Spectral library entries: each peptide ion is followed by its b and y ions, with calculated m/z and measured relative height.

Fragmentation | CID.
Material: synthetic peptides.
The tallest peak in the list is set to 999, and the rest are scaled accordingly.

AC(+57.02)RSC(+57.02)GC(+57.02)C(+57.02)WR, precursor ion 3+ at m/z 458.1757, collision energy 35
175.1190:119 [y_1]  181.1028:18 [y_2 2+]  194.5917:10 [b_3 2+]
232.0750:56 [b_2]  238.1077:18 [b_4 2+]  261.1181:67 [y_3 2+]
318.1230:82 [b_5 2+]  341.1334:91 [y_4 2+]  346.6338:62 [b_6 2+]
361.1983:278 [y_2]  369.6442:80 [y_5 2+]  388.1761:90 [b_3]
426.6491:238 [b_7 2+]  449.6595:999 [y_6 2+]  475.2082:76 [b_4]
493.1755:56 [y_7 2+]  506.6644:77 [b_8 2+]  521.2289:395 [y_3]
571.2261:537 [y_8 2+]  599.7041:84 [b_9 2+]  635.2388:63 [b_5]
651.2414:406 [y_9 2+]  681.2596:153 [y_4]  692.2603:37 [b_6]
738.2810:208 [y_5]  852.2910:13 [b_7]  898.3116:7 [y_6]
985.3437:4 [y_7]  1012.3216:10 [b_8]

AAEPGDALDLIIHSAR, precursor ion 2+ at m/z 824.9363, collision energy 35
246.1561:3 [y_2]  272.1241:4 [b_3]  333.1881:38 [y_3]
369.1768:2 [b_4]  426.1983:10 [b_5]  462.7667:1 [y_8 2+]
470.2470:127 [y_4]  519.3087:2 [y_9 2+]  541.2253:22 [b_6]
554.8273:18 [y_10 2+]  583.3311:191 [y_5]  612.2624:26 [b_7]
612.3408:26 [y_11 2+]  640.8515:10 [y_12 2+]  689.3779:999 [y_13 2+]
696.4152:92 [y_6]  702.3619:2 [b_14 2+]  725.3464:30 [b_8]
737.8804:1 [b_15 2+]  753.8992:67 [y_14 2+]  789.4177:23 [y_15 2+]
809.4992:142 [y_7]  840.3734:25 [b_9]  924.5261:136 [y_8]
953.4575:34 [b_10]  1037.6102:91 [y_9]  1066.5415:63 [b_11]
1108.6473:119 [y_10]  1179.6256:38 [b_12]  1223.6743:20 [y_11]
1280.6957:23 [y_12]  1316.6844:50 [b_13]  1377.7485:97 [y_13]
1403.7166:10 [b_14]  1474.7537:16 [b_15]  1506.7911:3 [y_14]

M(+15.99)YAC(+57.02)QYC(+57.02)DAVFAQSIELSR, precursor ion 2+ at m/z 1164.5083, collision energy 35
375.2350:43 [y_3]  382.1431:24 [b_3]  504.2776:167 [y_4]
542.1738:13 [b_4]  575.3168:2 [y_10 2+]  617.3617:52 [y_5]
668.3488:2 [y_12 2+]  670.2324:29 [b_5]  704.3937:330 [y_6]
748.3641:1 [y_13 2+]  829.8958:1 [y_14 2+]  832.4523:247 [y_7]
833.2957:128 [b_6]  893.9250:2 [y_15 2+]  903.4894:452 [y_8]
973.9404:29 [y_16 2+]  993.3263:42 [b_7]  1009.4589:40 [y_17 2+]
1050.5579:999 [y_9]  1108.3533:83 [b_8]  1149.6262:184 [y_10]
1179.3904:47 [b_9]  1220.6633:135 [y_11]  1278.4587:338 [b_10]
1335.6903:121 [y_12]  1425.5272:147 [b_11]  1495.7209:207 [y_13]
1496.5643:210 [b_12]  1624.6229:118 [b_13]  1658.7843:129 [y_14]
1711.6549:28 [b_14]  1786.8429:39 [y_15]  1824.7390:40 [b_15]
1946.8735:61 [y_16]  1953.7816:26 [b_16]

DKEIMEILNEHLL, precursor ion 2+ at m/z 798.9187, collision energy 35
244.1292:34 [b_2]  245.1860:21 [y_2]  373.1718:90 [b_3]
382.2449:90 [y_3]  426.2529:30 [y_7 2+]  430.2151:13 [b_7 2+]
486.2558:112 [b_4]  511.2875:68 [y_4]  556.2944:34 [y_9 2+]
608.2999:61 [b_10 2+]  617.2963:100 [b_5]  625.3304:248 [y_5]
676.8294:682 [b_11 2+]  733.3714:999 [b_12 2+]  738.4145:330 [y_6]
741.4053:429 [y_12 2+]  746.3389:173 [b_6]  851.4985:186 [y_7]
859.4230:189 [b_7]  972.5070:281 [b_8]  980.5411:283 [y_8]
1086.5499:72 [b_9]  1111.5817:340 [y_9]  1215.5925:84 [b_10]
1224.6656:158 [y_10]  1352.6515:77 [b_11]  1353.7083:156 [y_11]
1465.7356:7 [b_12]

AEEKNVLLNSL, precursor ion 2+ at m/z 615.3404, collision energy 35
201.0870:59 [b_2]  219.1339:166 [y_2]  330.1296:35 [b_3]
333.1768:349 [y_3]  336.1716:1 [b_6 2+]  392.7136:14 [b_7 2+]
446.2609:291 [y_4]  449.2556:60 [b_8 2+]  458.2245:38 [b_4]
506.2771:164 [b_9 2+]  515.3006:47 [y_9 2+]  549.7931:821 [b_10 2+]
559.3450:379 [y_5]  572.2675:37 [b_5]  579.8219:5 [y_10 2+]
658.4134:24 [y_6]  671.3359:431 [b_6]  772.4564:55 [y_7]
784.4199:735 [b_7]  897.5040:999 [b_8]  900.5513:43 [y_8]
1011.5469:337 [b_9]  1029.5939:88 [y_9]  1098.5790:19 [b_10]
1158.6365:1 [y_10]

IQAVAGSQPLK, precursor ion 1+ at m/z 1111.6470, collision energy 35
313.1870:42 [b_3]  357.2496:366 [y_3]  412.2554:150 [b_4]
483.2926:156 [b_5]  485.3082:98 [y_4]  540.3140:120 [b_6]
572.3402:220 [y_5]  627.3461:172 [b_7]  629.3617:814 [y_6]
700.3988:999 [y_7]  755.4046:488 [b_8]  799.4672:384 [y_8]
852.4574:107 [b_9]  870.5043:752 [y_9]  965.5414:139 [b_10]
998.5629:89 [y_10]

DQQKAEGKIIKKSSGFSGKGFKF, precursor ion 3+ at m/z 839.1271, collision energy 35
244.0928:33 [b_2]  286.1454:1 [b_5 2+]  294.1812:79 [y_2]
342.1974:4 [y_6 2+]  372.1514:77 [b_3]  379.1774:5 [b_7 2+]
441.2496:30 [y_3]  443.2249:16 [b_8 2+]  459.2476:9 [y_8 2+]
498.2711:136 [y_4]  500.2463:66 [b_4]  531.2744:7 [y_10 2+]
556.3090:164 [b_10 2+]  571.2834:95 [b_5]  574.7904:22 [y_11 2+]
620.3564:391 [b_11 2+]  626.3661:55 [y_5]  638.8379:185 [y_12 2+]
683.3875:124 [y_6]  684.4039:557 [b_12 2+]  700.3260:150 [b_6]
727.9199:168 [b_13 2+]  757.3475:86 [b_7]  759.4274:120 [y_14 2+]
770.4196:139 [y_7]  771.4359:296 [b_14 2+]  799.9467:61 [b_15 2+]
815.9694:125 [y_15 2+]  873.4809:161 [b_16 2+]  885.4424:87 [b_8]
908.5276:381 [y_17 2+]  916.9969:227 [b_17 2+]  917.4880:227 [y_8]
945.5076:65 [b_18 2+]  973.0489:354 [y_18 2+]  974.5094:331 [y_9]
998.5266:104 [b_9]  1008.5675:918 [y_19 2+]  1009.5551:849 [b_19 2+]
1038.0658:54 [b_20 2+]  1061.5415:235 [y_10]  1072.6150:604 [y_20 2+]
1111.6000:999 [b_21 2+]  1111.6106:999 [b_10]  1136.6443:196 [y_21 2+]
1148.5735:676 [y_11]  1175.6475:15 [b_22 2+]  1200.6736:2 [y_22 2+]
1239.7056:109 [b_11]  1276.6685:281 [y_12]  1367.8005:7 [b_12]
1404.7634:70 [y_13]  1454.8325:1 [b_13]  1517.8475:25 [y_14]
1541.8646:1 [b_14]  1630.9315:11 [y_15]  1745.9545:1 [b_16]
1759.0265:1 [y_16]  1816.0480:1 [y_17]